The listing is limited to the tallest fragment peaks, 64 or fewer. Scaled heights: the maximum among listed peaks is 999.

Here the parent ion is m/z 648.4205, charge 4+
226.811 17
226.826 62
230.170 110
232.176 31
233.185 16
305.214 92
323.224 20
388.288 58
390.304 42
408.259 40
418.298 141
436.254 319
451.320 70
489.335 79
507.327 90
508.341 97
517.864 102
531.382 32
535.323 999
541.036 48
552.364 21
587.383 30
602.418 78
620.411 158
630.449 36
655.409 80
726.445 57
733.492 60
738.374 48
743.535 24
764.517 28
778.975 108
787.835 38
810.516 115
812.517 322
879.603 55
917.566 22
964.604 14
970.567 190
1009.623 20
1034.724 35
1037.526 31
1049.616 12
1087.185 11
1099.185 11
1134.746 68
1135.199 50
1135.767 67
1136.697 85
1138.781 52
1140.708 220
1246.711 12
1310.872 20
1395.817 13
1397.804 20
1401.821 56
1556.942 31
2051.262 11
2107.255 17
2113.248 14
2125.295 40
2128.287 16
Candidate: (tmtpro)-LAIK(tmtpro)PGK(tmtpro)PFAFGK(tmtpro)
Match confidence: 99%
Formula: C100[13C]28H208N20[15N]8O26
Error: +0.5 ppm
Intensity explained: 27%
Bond coverage: 9 of 12
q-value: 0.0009
Marked peaks:
226.811 17 unassigned
226.826 62 unassigned
230.170 110 unassigned
232.176 31 unassigned
233.185 16 unassigned
305.214 92 tag ion
323.224 20 unassigned
388.288 58 unassigned
390.304 42 a(1)
408.259 40 unassigned
418.298 141 b(1)
436.254 319 unassigned
451.320 70 y(1)
489.335 79 b(2)
507.327 90 unassigned
508.341 97 y(2)
517.864 102 b(4)++
531.382 32 unassigned
535.323 999 unassigned
541.036 48 b(7)+++
552.364 21 unassigned
587.383 30 int(K(tmtpro)PG)
602.418 78 b(3)
620.411 158 unassigned
630.449 36 unassigned
655.409 80 y(3)
726.445 57 y(4)
733.492 60 unassigned
738.374 48 unassigned
743.535 24 unassigned
764.517 28 unassigned
778.975 108 y(9)++
787.835 38 unassigned
810.516 115 unassigned
812.517 322 unassigned
879.603 55 unassigned
917.566 22 unassigned
964.604 14 unassigned
970.567 190 y(6)
1009.623 20 unassigned
1034.724 35 b(4)
1037.526 31 unassigned
1049.616 12 unassigned
1087.185 11 y(12)++
1099.185 11 unassigned
1134.746 68 unassigned
1135.199 50 unassigned
1135.767 67 unassigned
1136.697 85 unassigned
1138.781 52 unassigned
1140.708 220 unassigned
1246.711 12 unassigned
1310.872 20 unassigned
1395.817 13 unassigned
1397.804 20 unassigned
1401.821 56 unassigned
1556.942 31 y(9)
2051.262 11 unassigned
2107.255 17 unassigned
2113.248 14 unassigned
2125.295 40 unassigned
2128.287 16 unassigned

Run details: The protease here was trypsin. For these measurements the instrument was Orbitrap Fusion Lumos.